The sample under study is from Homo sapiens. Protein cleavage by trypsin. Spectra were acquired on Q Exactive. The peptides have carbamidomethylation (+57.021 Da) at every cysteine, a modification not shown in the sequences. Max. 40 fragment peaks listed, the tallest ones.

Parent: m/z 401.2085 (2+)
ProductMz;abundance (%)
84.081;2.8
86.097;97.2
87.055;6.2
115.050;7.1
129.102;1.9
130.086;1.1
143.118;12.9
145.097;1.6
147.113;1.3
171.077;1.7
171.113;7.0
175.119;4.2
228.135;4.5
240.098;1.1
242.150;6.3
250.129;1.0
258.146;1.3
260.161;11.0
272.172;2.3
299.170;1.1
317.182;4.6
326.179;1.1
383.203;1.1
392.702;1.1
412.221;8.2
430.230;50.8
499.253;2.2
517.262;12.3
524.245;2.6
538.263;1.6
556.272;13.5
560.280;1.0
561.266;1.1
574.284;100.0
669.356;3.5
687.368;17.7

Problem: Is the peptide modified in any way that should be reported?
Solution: Yes, as follows: oxidation on P6 and oxidation on P8.

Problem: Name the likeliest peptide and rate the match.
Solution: GGLGSP(ox)GP(ox)K
Match confidence: 0.90

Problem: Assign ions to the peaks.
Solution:
84.081 Imm-K-NH3
86.097 Imm-L/I
87.055 a2
115.050 b2
129.102 y1-H2O
130.086 y1-NH3
143.118 GL-CO internal
147.113 y1
171.077 P(ox)G internal
171.113 GL internal
228.135 b3
242.150 y2-H2O
250.129 y5-H2O²⁺
258.146 LGS internal
260.161 y2
299.170 y3-H2O
317.182 y3
412.221 y4-H2O
430.230 y4
499.253 y5-H2O
517.262 y5
524.245 b7-H2O
556.272 y6-H2O
574.284 y6
669.356 y7-H2O
687.368 y7

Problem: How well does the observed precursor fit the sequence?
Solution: Compared with the calculated m/z (401.2087), the error amounts to -0.5 ppm.

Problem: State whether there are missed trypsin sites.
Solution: None.

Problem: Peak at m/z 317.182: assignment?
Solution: That's y3 at m/z 317.182, in other words the last 3 residues (GPK), charge 1+.

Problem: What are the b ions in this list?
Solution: b2 and b3.